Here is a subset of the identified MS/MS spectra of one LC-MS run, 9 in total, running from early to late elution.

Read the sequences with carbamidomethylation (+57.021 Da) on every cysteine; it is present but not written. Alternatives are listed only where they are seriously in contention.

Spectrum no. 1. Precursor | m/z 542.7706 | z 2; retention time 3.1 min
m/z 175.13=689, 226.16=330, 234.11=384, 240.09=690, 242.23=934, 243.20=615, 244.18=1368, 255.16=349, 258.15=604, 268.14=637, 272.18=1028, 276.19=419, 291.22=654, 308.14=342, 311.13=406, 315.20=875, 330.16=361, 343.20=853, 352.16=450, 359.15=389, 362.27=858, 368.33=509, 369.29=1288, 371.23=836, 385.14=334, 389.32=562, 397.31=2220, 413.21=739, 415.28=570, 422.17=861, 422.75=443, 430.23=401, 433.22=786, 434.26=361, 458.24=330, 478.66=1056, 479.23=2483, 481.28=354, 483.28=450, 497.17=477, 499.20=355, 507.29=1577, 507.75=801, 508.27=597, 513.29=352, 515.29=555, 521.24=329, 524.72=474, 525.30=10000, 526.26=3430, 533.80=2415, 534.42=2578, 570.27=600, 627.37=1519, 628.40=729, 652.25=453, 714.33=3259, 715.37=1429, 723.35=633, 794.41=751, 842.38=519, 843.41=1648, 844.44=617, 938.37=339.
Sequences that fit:
1. AGLESGHAAGSK: very high, 99%
Backbone bonds with an ion: 11 of 11 | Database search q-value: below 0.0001 | Measured neutral mass: 1083.527 Da | Order not shown by the fragments: none
Peak identities: y2 +SK (234.11), y3 +G (291.22), y4 +A (362.27), y5 +A (433.22), y6 +H (570.27), y7 +G (627.37), y8 +S (714.33), y9 +E (843.41), y9 2+ (422.17), y10 2+ +L (479.23), y11 2+ +G (507.29), b3 +AGL (242.23), b4 +E (371.23), b5 +S (458.24), b6 +G (515.29), b7 +H (652.25), b8 +A (723.35), b9 +A (794.41), b11 +GS (938.37), y5-H2O (415.28), b6-H2O (497.17), a4 (343.20), a5 (430.23), parent-H2O 2+ (533.80), y7 isotope (628.40), y8 isotope (715.37), y9 isotope (844.44)

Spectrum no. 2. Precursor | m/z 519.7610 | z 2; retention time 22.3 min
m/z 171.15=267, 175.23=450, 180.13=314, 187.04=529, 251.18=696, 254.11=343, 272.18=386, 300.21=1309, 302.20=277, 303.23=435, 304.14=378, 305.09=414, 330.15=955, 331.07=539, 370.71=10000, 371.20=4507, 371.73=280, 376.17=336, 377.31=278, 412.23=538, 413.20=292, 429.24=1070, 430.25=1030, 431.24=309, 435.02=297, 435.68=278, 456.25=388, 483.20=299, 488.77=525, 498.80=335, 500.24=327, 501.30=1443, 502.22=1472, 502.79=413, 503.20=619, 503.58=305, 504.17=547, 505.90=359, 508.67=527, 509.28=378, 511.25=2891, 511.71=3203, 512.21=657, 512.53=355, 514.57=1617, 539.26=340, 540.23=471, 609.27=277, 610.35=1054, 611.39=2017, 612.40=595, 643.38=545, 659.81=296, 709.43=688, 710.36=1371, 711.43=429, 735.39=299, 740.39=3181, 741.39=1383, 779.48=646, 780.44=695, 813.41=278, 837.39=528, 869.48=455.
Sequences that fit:
1. SGNAVAYASAK: high, 90%
Backbone bonds with an ion: 5 of 10 | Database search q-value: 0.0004 | Measured neutral mass: 1037.507 Da | Order not shown by the fragments: S1-N3, A8-K11
Peak identities: y4 (376.17), y5 +Y (539.26), y6 +A (610.35), y7 +V (709.43), y8 +A (780.44), b4 (330.15), b5 +V (429.24), b6 +A (500.24), b5-NH3 (412.23), b6-NH3 (483.20), a4 (302.20), parent-NH3 2+ (511.71)

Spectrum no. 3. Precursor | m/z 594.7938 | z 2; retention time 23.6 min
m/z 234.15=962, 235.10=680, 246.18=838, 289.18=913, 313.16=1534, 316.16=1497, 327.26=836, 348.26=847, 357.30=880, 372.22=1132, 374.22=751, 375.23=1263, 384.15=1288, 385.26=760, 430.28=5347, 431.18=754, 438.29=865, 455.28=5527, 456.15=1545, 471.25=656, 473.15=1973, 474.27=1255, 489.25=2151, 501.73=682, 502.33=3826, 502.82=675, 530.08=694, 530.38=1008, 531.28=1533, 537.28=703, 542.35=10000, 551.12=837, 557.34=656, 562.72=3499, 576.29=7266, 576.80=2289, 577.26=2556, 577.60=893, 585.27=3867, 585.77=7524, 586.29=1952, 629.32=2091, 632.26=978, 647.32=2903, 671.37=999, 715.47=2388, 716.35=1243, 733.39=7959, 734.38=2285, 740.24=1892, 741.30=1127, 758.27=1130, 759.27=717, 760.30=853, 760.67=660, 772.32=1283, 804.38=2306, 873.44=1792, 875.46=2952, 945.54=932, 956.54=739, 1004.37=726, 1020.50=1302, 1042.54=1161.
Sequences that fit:
1. DGAGQQSAVEVK: high, 90%
Backbone bonds with an ion: 8 of 11 | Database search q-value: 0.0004 | Measured neutral mass: 1187.573 Da | Order not shown by the fragments: G2-A3, G4-Q5, S7-A8
Peak identities: y2 +VK (246.18), y3 +E (375.23), y6 +SAV (632.26), y7 +Q (760.30), y9 +GQ (945.54), y11 2+ +GA (537.28), b6 (557.34), b8 +SA (715.47), b11 +VEV (1042.54), y3-H2O (357.30), parent-H2O 2+ (585.77), b8 isotope (716.35)

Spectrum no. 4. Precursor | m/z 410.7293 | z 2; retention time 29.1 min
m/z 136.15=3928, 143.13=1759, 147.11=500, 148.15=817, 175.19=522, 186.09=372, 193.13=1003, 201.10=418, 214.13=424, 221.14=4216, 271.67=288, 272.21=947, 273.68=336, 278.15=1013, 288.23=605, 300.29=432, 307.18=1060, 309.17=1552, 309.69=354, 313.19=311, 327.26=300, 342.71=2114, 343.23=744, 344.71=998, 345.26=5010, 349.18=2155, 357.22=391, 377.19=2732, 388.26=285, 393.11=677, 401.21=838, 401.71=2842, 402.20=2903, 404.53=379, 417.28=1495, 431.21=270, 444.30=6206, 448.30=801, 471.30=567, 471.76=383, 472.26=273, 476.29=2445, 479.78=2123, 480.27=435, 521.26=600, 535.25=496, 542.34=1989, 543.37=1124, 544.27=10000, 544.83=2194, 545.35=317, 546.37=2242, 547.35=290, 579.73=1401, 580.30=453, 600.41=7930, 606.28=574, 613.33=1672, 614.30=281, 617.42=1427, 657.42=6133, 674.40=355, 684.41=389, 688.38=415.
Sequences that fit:
1. YGGVVPTK: very high, 99%
Backbone bonds with an ion: 6 of 7 | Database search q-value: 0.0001 | Measured neutral mass: 819.444 Da | Order not shown by the fragments: P6-T7
Peak identities: y1 +K (147.11), y3 +PT (345.26), y4 +V (444.30), y5 +V (543.37), y5 2+ (272.21), y6 +G (600.41), y7 +G (657.42), b2 +YG (221.14), b3 +G (278.15), b4 +V (377.19), b5 +V (476.29), b7 +PT (674.40), y3-H2O (327.26), a2 (193.13), a4 (349.18), a5 (448.30), parent-H2O 2+ (401.71)

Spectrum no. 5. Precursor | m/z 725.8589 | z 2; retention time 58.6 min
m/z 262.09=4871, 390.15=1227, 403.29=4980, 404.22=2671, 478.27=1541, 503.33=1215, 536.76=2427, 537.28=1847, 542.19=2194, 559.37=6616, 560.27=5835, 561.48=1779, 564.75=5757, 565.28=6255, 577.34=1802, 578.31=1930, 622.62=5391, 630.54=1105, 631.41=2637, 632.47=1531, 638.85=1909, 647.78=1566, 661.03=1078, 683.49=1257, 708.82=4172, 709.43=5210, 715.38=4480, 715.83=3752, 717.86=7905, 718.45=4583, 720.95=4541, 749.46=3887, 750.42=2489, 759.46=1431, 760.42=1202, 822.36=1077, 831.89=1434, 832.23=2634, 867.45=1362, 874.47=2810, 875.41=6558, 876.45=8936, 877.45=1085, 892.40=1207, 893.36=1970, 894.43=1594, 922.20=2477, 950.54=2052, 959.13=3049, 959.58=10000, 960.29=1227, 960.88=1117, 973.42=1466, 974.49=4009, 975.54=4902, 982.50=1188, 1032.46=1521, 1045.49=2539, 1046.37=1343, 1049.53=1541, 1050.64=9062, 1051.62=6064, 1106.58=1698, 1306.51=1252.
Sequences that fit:
1. ASTFAVDEAGVNAAK: high, 90%
Backbone bonds with an ion: 6 of 14 | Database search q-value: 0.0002 | Measured neutral mass: 1449.703 Da | Order not shown by the fragments: A1-A5, G10-V11, N12-K15
Peak identities: y4 (403.29), y6 +GV (559.37), y7 +A (630.54), y8 +E (759.46), y9 +D (874.47), y10 +V (973.42), b5 (478.27), b6 +V (577.34), b9 +DEA (892.40)

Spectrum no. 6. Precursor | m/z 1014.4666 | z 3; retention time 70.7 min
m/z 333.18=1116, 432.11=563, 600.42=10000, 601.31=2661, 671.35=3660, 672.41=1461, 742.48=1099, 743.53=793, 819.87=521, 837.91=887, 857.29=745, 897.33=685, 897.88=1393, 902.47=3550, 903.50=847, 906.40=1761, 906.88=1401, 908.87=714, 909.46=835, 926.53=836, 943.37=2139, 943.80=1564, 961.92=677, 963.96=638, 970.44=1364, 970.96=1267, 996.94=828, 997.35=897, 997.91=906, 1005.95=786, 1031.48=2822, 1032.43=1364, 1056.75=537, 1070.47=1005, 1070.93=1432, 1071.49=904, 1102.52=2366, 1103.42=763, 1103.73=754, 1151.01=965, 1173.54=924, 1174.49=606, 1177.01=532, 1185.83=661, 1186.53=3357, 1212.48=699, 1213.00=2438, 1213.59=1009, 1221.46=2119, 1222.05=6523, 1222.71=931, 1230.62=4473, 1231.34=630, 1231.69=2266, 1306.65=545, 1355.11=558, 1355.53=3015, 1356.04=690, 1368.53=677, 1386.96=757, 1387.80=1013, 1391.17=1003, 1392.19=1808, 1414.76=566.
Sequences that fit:
1. TLPGADRPACADAAGCAGVGAAECAAPAVASR: high, 90%
Backbone bonds with an ion: 13 of 31 | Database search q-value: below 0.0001 | Measured neutral mass: 3040.378 Da | Order not shown by the fragments: T1-L2, P3-D12, G15-V19, P27-A28, A30-R32
Peak identities: y3 +ASR (333.18), y4 +V (432.11), y6 +PA (600.42), y7 +A (671.35), y8 +A (742.48), y9 +C (902.47), y10 +E (1031.48), y11 +A (1102.52), y12 +A (1173.54), y13 +G (1230.62), y18 2+ (837.91), y20 2+ +AA (908.87), y30 3+ (943.37), b19 2+ (906.40), b21 2+ +GA (970.44), b22 2+ +A (1005.95), b23 2+ +E (1070.93), b26 2+ +CAA (1221.46), b29 2+ +PAV (1355.53), y13-NH3 (1213.59), b19-H2O 2+ (897.33), b22-H2O 2+ (996.94), b25-H2O 2+ (1177.01), b26-NH3 2+ or b26-H2O 2+ (1213.00), y6 isotope (601.31), y7 isotope (672.41), y9 isotope (903.50), y10 isotope (1032.43), y11 isotope (1103.42), y12 isotope (1174.49)

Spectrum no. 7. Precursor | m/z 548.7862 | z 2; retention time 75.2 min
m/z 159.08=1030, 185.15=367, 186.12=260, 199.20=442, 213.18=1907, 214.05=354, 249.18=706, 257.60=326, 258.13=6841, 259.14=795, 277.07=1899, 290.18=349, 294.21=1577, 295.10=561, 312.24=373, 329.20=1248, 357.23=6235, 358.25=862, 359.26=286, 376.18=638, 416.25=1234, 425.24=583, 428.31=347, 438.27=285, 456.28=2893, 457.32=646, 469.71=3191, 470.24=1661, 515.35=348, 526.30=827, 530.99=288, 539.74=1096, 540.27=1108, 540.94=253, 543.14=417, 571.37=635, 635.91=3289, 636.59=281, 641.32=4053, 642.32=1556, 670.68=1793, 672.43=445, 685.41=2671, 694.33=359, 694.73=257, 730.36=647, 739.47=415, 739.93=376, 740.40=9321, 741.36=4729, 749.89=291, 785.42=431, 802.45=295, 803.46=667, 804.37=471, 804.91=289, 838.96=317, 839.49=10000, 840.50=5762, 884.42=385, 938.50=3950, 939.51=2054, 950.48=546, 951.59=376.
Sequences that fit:
1. SAVVVDTMFK: very high, 99%
Backbone bonds with an ion: 8 of 9 | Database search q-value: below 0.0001 | Measured neutral mass: 1095.558 Da | Order not shown by the fragments: S1-A2
Peak identities: y2 +FK (294.21), y3 +M (425.24), y4 +T (526.30), y5 +D (641.32), y6 +V (740.40), y7 +V (839.49), y8 +V (938.50), y8 2+ (469.71), b2 +SA (159.08), b3 +V (258.13), b4 +V (357.23), b5 +V (456.28), b6 +D (571.37), b7 +T (672.43), b8 +M (803.46), b9 +F (950.48), b5-H2O (438.27), b8-H2O (785.42), a4 (329.20), a5 (428.31), parent-H2O 2+ (539.74), b4 isotope (358.25), b5 isotope (457.32), y5 isotope (642.32), y6 isotope (741.36), y7 isotope (840.50), y8 isotope (939.51), b9 isotope (951.59)

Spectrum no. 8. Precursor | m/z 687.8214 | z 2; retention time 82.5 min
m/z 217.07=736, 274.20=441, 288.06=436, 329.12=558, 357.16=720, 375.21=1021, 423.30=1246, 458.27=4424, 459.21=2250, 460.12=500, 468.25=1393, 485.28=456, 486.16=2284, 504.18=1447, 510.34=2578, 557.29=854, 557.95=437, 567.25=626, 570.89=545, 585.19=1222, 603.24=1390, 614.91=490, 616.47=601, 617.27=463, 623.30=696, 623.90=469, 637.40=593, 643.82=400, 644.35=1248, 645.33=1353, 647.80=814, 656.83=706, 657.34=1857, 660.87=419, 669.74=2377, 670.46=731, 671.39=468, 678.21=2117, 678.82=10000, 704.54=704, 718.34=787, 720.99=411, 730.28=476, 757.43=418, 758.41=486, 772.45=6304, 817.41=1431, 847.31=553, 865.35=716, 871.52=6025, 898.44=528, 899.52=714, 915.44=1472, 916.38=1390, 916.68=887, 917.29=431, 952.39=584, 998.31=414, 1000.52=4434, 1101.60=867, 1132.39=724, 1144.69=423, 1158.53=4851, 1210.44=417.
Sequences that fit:
1. TDGTEVDFSYLK: very high, 99%
Backbone bonds with an ion: 9 of 11 | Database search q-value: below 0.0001 | Measured neutral mass: 1373.628 Da | Order not shown by the fragments: Y10-K12
Peak identities: y3 +YLK (423.30), y4 +S (510.34), y5 +F (657.34), y6 +D (772.45), y7 +V (871.52), y8 +E (1000.52), y9 +T (1101.60), y10 +G (1158.53), y11 2+ +D (637.40), b2 +TD (217.07), b3 +G (274.20), b4 +T (375.21), b5 +E (504.18), b6 +V (603.24), b7 +D (718.34), b8 +F (865.35), b9 +S (952.39), b4-H2O (357.16), b5-H2O (486.16), b6-H2O (585.19), b8-H2O (847.31), parent-H2O 2+ (678.82)

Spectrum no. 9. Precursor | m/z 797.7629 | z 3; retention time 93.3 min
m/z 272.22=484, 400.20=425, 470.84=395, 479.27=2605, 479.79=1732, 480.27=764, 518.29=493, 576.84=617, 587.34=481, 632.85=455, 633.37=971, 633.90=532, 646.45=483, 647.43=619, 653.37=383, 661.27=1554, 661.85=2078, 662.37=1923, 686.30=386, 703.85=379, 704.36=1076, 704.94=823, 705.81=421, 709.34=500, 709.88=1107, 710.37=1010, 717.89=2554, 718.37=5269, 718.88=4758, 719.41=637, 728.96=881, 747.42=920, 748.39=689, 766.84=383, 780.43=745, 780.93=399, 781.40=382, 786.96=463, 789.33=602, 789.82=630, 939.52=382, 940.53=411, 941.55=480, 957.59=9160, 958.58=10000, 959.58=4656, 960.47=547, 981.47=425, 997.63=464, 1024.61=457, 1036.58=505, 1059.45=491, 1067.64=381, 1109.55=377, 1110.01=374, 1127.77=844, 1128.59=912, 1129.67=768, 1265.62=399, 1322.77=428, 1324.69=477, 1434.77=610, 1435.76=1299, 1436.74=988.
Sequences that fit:
1. DVANPSPDKNIIGIPLTQTELR: high, 90%
Backbone bonds with an ion: 7 of 21 | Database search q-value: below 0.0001 | Measured neutral mass: 2390.267 Da | Order not shown by the fragments: D1-N4, P5-I12, P15-L16, T19-R22
Peak identities: y4 (518.29), y5 +Q (646.45), y6 +T (747.42), y8 +PL (957.59), y10 +GI (1127.77), b4 (400.20), b13 2+ (661.27), b14 +I (1434.77), b14 2+ (718.37), y8-NH3 (940.53), b5-H2O or y8 2+ (479.27)

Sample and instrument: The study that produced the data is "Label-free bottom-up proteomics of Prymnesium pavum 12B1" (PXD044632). Organism: Prymnesium parvum. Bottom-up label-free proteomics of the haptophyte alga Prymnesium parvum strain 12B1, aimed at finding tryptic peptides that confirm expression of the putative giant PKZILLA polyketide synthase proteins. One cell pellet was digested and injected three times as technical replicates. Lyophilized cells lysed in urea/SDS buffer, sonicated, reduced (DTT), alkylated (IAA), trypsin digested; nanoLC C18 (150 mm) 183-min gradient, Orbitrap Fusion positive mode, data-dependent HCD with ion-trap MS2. Experimental condition: strain: 12B1; material: lyophilized cell pellet; extract: tryptic peptides (urea/SDS lysate). The digest was prepared with trypsin. Mass spectrometer Orbitrap Fusion, fragmentation CID. Fragment masses are of low resolution, good to about 0.5 m/z.